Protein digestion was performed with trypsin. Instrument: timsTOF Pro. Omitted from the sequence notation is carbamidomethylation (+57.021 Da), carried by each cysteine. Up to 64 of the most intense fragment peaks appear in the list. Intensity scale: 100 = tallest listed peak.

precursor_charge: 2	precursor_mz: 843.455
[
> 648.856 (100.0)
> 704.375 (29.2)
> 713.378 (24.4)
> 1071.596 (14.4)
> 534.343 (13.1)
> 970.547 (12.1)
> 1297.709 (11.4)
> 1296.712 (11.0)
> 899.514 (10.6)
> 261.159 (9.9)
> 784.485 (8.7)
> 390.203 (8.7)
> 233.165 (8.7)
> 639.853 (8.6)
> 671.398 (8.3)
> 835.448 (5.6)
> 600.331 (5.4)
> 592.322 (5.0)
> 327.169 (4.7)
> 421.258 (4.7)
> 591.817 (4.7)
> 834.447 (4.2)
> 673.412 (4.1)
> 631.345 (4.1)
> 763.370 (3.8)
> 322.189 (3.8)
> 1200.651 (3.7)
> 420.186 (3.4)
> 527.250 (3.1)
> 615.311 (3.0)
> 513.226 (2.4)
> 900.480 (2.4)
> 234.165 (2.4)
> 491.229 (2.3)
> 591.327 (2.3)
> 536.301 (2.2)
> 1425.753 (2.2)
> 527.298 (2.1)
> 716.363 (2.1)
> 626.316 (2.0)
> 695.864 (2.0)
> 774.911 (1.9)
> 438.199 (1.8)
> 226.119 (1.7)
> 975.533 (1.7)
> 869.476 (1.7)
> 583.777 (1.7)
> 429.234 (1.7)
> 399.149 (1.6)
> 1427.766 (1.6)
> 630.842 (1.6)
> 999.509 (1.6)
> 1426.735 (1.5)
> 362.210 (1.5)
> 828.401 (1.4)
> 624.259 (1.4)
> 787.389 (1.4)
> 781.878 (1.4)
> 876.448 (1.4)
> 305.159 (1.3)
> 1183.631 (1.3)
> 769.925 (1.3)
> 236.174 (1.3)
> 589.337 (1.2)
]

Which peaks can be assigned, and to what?
m/z 322.189: y2
m/z 421.258: y3
m/z 534.343: y4
m/z 671.398: y5
m/z 784.485: y6
m/z 899.514: y7
m/z 970.547: y8
m/z 1071.596: y9
m/z 536.301: y9 2+
m/z 600.331: y10 2+
m/z 1296.712: y11
m/z 648.856: y11 2+
m/z 1425.753: y12
m/z 713.378: y12 2+
m/z 769.925: y13 2+
m/z 261.159: b2
m/z 390.203: b3
m/z 615.311: b5
m/z 716.363: b6
m/z 787.389: b7
m/z 305.159: y2-NH3
m/z 527.298: y9-H2O 2+
m/z 591.327: y10-H2O 2+
m/z 591.817: y10-NH3 2+
m/z 639.853: y11-H2O 2+
m/z 704.375: y12-H2O 2+
m/z 233.165: a2
m/z 362.210: a3
m/z 834.447: parent-H2O 2+
m/z 226.119: internal-PQ
m/z 327.169: internal-PQT
m/z 626.316: internal-PQTADL
m/z 592.322: y10-NH3 2+ isotope
m/z 1297.709: y11 isotope

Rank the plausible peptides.
- FIEPQTADLHLVFR - confident, 99%

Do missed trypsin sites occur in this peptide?
Missed sites: 0.